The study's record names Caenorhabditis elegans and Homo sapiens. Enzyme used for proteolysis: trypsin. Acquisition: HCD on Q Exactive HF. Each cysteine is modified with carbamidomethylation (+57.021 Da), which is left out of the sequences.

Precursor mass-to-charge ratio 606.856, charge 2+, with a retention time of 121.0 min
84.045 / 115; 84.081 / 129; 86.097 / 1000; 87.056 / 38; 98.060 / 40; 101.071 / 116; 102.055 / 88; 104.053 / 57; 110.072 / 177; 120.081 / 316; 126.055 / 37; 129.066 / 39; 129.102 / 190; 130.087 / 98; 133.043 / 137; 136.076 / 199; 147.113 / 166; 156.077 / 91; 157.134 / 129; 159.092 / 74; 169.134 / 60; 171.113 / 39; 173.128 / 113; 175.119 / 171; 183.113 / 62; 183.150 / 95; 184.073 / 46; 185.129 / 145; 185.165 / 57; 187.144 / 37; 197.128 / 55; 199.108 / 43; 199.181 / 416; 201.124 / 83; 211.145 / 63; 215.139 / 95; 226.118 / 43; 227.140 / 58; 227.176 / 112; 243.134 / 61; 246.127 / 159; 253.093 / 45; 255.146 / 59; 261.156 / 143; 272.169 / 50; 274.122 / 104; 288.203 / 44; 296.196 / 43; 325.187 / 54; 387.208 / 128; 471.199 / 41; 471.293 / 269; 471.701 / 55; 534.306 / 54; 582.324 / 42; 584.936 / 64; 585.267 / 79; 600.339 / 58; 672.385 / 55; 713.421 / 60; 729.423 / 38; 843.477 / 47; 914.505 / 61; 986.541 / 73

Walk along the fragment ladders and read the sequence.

In neutral form, the 2+ precursor at m/z 606.856 has a mass of 1211.697 Da.

Series: y; read from: C-terminus; start: water plus a proton (19.018):
y1 147.113: +128.095 = K
y2 261.156: +114.043 = N
y4 471.293: +210.137 = maybe L/I + P; order not shown
y5 600.339: +129.046 = E
y6 713.421: +113.082 = L/I
y8 986.541: +273.120 = maybe C(+57.02) + L/I, or S + W; order not shown
From: last y ion; to: whole peptide (MH+); difference: 226.16 = maybe L/I + L/I

The b ladder begins at 1.007 (a proton) and is read from the N-terminus:
b2 227.176: +226.169 = maybe L/I + L/I
b3 387.208: +160.032 = C(+57.02)

Given the precursor mass, the b ion at 387.208 and the y ion at 713.421 break bonds that are 113.08 apart: L/I

Sequence with mass gaps: [226.169]CLLE[210.137]NK. Mass does not tell L from I, so L stands for either.

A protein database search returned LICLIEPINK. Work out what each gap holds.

The gap of 226.169 is LI, calculated 226.168.
The gap of 210.137 is PI, calculated 210.137.
Its calculated mass is 1211.695 Da, and the precursor gives 1211.697.

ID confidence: 99%
Assignments: 147.113 -> y1, 261.156 -> y2, 471.293 -> y4, 600.339 -> y5, 713.421 -> y6, 986.541 -> y8, 227.176 -> b2, 387.208 -> b3, 129.102 -> y1-H2O, 130.087 -> y1-NH3, 582.324 -> y5-H2O, 199.181 -> a2, 325.187 -> int PIN, 84.045 -> immonium E-H2O, 84.081 -> immonium K-NH3, 86.097 -> immonium L/I, 87.056 -> immonium N, 102.055 -> immonium E, 133.043 -> immonium C(cam)